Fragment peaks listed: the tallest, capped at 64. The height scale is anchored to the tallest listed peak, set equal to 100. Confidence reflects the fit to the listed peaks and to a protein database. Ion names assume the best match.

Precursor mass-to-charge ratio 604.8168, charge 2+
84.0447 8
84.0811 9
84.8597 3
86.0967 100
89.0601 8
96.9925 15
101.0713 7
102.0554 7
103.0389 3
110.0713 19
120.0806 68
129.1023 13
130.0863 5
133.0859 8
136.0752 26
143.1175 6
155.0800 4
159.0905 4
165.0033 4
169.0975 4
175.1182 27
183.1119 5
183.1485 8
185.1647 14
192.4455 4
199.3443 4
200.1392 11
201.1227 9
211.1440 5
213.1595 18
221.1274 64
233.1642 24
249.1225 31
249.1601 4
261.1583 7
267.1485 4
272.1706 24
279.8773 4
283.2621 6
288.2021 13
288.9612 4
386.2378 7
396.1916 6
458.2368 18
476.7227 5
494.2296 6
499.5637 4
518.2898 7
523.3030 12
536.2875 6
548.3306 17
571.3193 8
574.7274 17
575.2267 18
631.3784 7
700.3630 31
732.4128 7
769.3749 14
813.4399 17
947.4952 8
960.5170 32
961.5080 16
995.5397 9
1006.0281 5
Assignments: imm. E-18 (84.0447); imm. L/I (86.0967); imm. E (102.0554); imm. F (120.0806); y1 (175.1182); a2 (221.1274); int. FI-28 (233.1642); b2 (249.1225); int. FI (261.1583); y2 (272.1706); b3 (396.1916); y4 (458.2368); y5 (571.3193); y6 (700.3630); y7 (813.4399); y8 (960.5170)
Candidate: TFFIEIGEPR
Confidence in the match: confident, 99%
Other contenders: none
Modifications: none
Calculated mass: 1207.6237 Da
Intensity explained: 53%
Bond coverage: 7 of 9
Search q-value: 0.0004
Observed mass: 1207.619 Da
Residues the ladder does not order: T1-F2, G7-E8

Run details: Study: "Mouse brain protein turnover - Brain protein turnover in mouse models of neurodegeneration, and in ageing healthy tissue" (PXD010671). Source organism: Mus musculus. Conditions of this sample: medium: heavy lysine (13C6-lysine) diet. The protease used was trypsin. The peptide ions were fragmented by HCD; the mass spectrometer was Q Exactive.